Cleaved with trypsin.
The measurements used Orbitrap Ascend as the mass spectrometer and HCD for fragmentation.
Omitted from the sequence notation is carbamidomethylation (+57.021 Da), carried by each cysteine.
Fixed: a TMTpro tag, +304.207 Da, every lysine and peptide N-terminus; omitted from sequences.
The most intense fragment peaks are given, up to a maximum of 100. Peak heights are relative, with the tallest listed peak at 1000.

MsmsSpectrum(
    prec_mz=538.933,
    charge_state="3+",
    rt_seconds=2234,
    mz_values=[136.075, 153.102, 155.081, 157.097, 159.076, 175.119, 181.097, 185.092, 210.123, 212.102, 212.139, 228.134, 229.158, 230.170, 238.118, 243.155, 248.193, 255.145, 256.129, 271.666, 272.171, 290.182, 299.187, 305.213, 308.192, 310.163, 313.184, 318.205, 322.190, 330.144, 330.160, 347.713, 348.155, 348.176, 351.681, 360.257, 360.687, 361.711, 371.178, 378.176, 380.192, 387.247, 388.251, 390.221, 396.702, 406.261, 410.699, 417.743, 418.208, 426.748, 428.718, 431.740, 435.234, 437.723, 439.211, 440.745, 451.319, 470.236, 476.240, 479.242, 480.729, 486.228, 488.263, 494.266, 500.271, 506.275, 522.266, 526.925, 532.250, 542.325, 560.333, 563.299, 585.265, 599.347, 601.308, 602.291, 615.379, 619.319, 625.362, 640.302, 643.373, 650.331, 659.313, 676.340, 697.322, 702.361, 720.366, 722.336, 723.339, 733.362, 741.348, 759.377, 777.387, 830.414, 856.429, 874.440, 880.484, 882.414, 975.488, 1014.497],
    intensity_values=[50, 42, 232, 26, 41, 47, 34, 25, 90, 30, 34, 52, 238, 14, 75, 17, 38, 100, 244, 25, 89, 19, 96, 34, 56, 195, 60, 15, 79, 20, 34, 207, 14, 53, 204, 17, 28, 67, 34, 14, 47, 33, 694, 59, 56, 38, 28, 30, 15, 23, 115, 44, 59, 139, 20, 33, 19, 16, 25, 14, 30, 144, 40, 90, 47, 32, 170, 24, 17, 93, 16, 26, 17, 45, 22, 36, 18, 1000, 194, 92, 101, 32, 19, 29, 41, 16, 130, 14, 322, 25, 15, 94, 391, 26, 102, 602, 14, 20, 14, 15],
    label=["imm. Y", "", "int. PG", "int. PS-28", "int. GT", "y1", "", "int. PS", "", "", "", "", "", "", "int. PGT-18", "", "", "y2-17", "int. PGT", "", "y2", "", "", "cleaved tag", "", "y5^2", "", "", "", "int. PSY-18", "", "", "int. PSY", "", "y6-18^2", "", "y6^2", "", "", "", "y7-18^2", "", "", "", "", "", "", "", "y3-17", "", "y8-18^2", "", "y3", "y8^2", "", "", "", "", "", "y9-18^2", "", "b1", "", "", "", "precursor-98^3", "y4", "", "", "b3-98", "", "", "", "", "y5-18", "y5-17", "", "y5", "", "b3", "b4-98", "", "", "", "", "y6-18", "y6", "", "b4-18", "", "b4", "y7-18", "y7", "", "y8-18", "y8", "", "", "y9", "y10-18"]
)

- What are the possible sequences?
  T(ph)PGTPGTPSYPR [99%]